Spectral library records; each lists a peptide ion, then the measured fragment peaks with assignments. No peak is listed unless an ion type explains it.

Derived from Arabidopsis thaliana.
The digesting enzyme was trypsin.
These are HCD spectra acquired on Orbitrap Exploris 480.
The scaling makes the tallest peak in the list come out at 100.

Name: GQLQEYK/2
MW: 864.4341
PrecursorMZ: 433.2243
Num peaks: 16
129.102 55 y1-H2O+
130.086 19 y1-NH3+
136.076 100 imm(Y)
147.113 27 y1+
169.061 18 b2-NH3+
186.087 26 b2+
242.148 8 internal-QL
265.118 25 internal-EY-CO
293.113 8 internal-EY
310.176 15 y2+
371.193 8 internal-LQE
421.207 6 y3-H2O+
439.220 9 y3+
550.251 12 y4-NH3+
567.283 6 y4+
680.359 22 y5+
Estimated confidence: 0.99

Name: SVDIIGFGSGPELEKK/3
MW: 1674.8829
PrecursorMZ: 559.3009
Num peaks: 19
120.081 51 imm(F)
129.102 53 y1-H2O+
130.086 12 y1-NH3+
147.113 24 y1+
159.113 100 a2+
187.108 24 b2+
201.123 49 internal-DI-CO
229.117 26 internal-DI
275.208 7 y2+
302.135 24 b3+
546.291 9 y10++
574.802 12 y11++
631.341 12 y12++
743.429 7 y6+
800.455 9 y7+
887.482 7 y8+
944.504 25 y9+
1091.576 8 y10+
1148.596 27 y11+
Estimated confidence: 0.99

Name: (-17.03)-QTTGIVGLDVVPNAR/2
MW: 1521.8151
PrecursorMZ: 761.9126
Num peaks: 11
175.118 100 y1+
213.086 19 b2+
353.144 26 b4-H2O+
371.156 63 b4+
456.246 22 a5+
457.251 65 y4+
484.242 27 b5+
655.395 28 y6+
770.420 26 y7+
940.520 92 y9+
1039.595 30 y10+
Estimated confidence: 0.99

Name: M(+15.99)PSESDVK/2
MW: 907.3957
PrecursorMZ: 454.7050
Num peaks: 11
129.102 100 y1-H2O+
130.086 44 y1-NH3+
147.112 85 y1+
181.097 17 b2-CH4SO+
246.181 69 y2+
422.704 24 precursor-CH4SO++
448.240 13 y4+
516.196 11 internal-PSESD
599.230 36 b6-CH4SO+
664.313 19 y6+
761.369 24 y7+
Estimated confidence: 0.99